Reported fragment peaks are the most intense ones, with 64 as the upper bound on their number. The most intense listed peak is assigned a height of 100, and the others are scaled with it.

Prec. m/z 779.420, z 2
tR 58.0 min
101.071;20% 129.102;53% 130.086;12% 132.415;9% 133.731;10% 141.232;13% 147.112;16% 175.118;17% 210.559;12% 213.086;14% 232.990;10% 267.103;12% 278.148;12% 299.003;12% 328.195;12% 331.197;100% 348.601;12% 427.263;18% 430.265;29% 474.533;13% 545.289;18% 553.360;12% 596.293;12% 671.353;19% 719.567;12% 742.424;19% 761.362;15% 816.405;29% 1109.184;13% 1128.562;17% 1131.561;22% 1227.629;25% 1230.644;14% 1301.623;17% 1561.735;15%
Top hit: KQAVMAIGVDDVPSK
Est. probability: 0.99
Mods: none; Molecular formula: C67H116N18O22S; Calculated mass: 1556.8232 Da; Share of listed intensity explained: 61%; Backbone bonds with an ion: 7 of 14; Organism: Marchantia polymorpha; Neutral mass: 1556.825 Da; Residues whose order the peaks leave open: K1-A3, M5-I7, G8-D10, P13-S14
Peak labels:
147.112  y1
331.197  y3
430.265  y4
545.289  y5
816.405  y8
1131.561  y11
1230.644  y12
328.195  b3
427.263  b4
742.424  b7
1128.562  b11
1227.629  b12
129.102  y1-18
130.086  y1-17
101.071  imm Q

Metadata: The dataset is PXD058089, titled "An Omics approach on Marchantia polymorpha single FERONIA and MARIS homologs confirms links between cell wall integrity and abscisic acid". The sample is from Marchantia polymorpha. Conditions of this sample: run type: fraction series; material: thallus with rhizoids; pooled conditions: Tak-1, Tak-2, Mpfer-1, Mpmri-1; extract: strong cation exchange fractionation; fraction: SCX fraction 6. Peptides were generated by digestion with trypsin. Spectra were recorded on Q Exactive Plus using HCD fragmentation.